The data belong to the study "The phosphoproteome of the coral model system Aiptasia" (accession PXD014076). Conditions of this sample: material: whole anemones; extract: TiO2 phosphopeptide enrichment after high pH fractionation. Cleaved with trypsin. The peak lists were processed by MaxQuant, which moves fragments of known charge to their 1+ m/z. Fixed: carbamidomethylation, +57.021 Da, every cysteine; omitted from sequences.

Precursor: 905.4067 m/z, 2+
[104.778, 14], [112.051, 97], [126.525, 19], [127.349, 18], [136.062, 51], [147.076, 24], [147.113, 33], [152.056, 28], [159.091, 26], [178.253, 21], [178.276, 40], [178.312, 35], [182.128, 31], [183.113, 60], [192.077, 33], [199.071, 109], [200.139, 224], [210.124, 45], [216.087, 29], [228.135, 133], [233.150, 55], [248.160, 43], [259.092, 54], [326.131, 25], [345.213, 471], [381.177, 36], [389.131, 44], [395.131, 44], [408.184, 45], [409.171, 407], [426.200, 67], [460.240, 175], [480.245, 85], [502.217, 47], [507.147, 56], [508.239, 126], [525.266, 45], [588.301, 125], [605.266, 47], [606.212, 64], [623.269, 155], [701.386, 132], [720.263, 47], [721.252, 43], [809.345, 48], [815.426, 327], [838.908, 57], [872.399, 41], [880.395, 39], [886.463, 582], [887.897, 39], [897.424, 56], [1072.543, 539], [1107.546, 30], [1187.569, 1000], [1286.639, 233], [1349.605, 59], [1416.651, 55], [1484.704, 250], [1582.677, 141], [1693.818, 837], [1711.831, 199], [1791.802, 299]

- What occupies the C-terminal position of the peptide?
  The residue is lysine (K).

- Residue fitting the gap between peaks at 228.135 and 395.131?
  The gap amounts to 166.996; the matching residue is serine (S) with phosphorylation at residue mass 166.998.

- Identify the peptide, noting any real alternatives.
  QVS[Phospho]EVDWANLQDPTK
Conf.: firm
Next best: none

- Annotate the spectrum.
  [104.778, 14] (?), [112.051, 97] (?), [126.525, 19] (?), [127.349, 18] (?), [136.062, 51] (?), [147.076, 24] (?), [147.113, 33] (y1), [152.056, 28] (?), [159.091, 26] (imm W), [178.253, 21] (?), [178.276, 40] (?), [178.312, 35] (?), [182.128, 31] (?), [183.113, 60] (?), [192.077, 33] (?), [199.071, 109] (?), [200.139, 224] (a2), [210.124, 45] (b2-H2O), [216.087, 29] (?), [228.135, 133] (b2), [233.150, 55] (?), [248.160, 43] (y2), [259.092, 54] (?), [326.131, 25] (?), [345.213, 471] (y3), [381.177, 36] (?), [389.131, 44] (?), [395.131, 44] (b3), [408.184, 45] (?), [409.171, 407] (?), [426.200, 67] (b4-H3PO4), [460.240, 175] (y4), [480.245, 85] (?), [502.217, 47] (?), [507.147, 56] (b4-NH3), [508.239, 126] (?), [525.266, 45] (b5-H3PO4), [588.301, 125] (y5), [605.266, 47] (?), [606.212, 64] (b5-NH3), [623.269, 155] (?), [701.386, 132] (y6), [720.263, 47] (b6-H2O), [721.252, 43] (?), [809.345, 48] (?), [815.426, 327] (y7), [838.908, 57] (?), [872.399, 41] (?), [880.395, 39] (?), [886.463, 582] (y8), [887.897, 39] (?), [897.424, 56] (?), [1072.543, 539] (y9), [1107.546, 30] (?), [1187.569, 1000] (y10), [1286.639, 233] (y11), [1349.605, 59] (?), [1416.651, 55] (?), [1484.704, 250] (y13-H3PO4), [1582.677, 141] (y13), [1693.818, 837] (?), [1711.831, 199] (?), [1791.802, 299] (?)

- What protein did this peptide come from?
  Gamma-sarcoglycan (A0A913X309), residues 7 to 21.

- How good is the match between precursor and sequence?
  The expected m/z is 905.4064, making the error +0.4 ppm.

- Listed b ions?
  b2 and b3.